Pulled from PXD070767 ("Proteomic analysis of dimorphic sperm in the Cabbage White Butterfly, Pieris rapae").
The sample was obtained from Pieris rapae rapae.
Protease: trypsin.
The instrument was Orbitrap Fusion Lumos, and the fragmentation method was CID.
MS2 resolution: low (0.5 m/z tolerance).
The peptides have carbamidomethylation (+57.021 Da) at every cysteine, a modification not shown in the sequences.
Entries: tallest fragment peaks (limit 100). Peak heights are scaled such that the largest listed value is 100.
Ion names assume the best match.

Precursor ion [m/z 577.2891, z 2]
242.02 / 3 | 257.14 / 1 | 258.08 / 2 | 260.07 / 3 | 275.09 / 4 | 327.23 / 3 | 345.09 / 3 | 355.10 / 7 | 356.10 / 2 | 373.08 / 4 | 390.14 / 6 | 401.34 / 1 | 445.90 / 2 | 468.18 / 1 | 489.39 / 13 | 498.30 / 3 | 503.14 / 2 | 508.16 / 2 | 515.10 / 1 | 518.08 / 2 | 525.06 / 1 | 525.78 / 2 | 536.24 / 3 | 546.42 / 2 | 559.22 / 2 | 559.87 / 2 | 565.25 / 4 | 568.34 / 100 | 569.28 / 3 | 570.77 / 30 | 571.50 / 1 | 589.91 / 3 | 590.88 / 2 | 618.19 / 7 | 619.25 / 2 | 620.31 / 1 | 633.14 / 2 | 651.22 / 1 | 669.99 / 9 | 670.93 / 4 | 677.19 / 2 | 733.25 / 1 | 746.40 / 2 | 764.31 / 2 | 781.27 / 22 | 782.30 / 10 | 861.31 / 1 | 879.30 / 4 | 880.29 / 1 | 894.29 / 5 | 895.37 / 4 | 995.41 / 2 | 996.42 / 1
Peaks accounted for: b3-H2O at 242.02; b3 at 260.07; y2 at 275.09; a4 at 345.09; b4-H2O at 355.10; y3 at 390.14; y8-H2O^2 at 489.39; y8^2 at 498.30; b5-H2O at 518.08; b5 at 536.24; prec-H2O^2 at 568.34; y5 at 618.19; y5+i at 619.25; b6 at 651.22; b7 at 764.31; y6 at 781.27; y6+i at 782.30; b8 at 879.30; b8+i at 880.29; y7 at 894.29; y8 at 995.41; y8+i at 996.42
Rank 1: TGTIYDLDQK (99%)
Mods: none
Elemental formula: C50H80N12O19
Precursor error: -2.3 ppm
Share of listed intensity explained: 68%
Backbone bonds with an ion: 7 of 9
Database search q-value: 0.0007
Protein match: Uncharacterized protein (PMACD_LOCUS11718, A0A821VHF1)
Precursor neutral mass: 1152.564 Da
Stretches of unproven order: T1-G2, Q9-K10